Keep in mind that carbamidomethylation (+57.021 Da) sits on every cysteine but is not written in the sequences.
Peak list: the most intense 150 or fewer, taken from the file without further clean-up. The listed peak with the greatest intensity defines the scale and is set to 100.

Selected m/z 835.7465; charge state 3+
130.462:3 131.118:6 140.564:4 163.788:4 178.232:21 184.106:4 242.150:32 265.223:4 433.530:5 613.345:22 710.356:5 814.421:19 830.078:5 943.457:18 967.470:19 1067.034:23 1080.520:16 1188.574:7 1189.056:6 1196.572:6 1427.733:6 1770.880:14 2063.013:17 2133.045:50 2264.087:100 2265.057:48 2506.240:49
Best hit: unknown
Measured neutral mass: 2504.218 Da

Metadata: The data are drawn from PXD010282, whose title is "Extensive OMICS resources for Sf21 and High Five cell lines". Organisms in this study: Spodoptera frugiperda and Trichoplusia ni. Sample conditions: strain: High Five; material: cells; extract: tryptic peptides, high pH reversed-phase prefractionated; method: MaxQuant Andromeda peak list, HCD FTMS. Proteolysis: trypsin. Note that fragments of known charge are reported as if singly charged.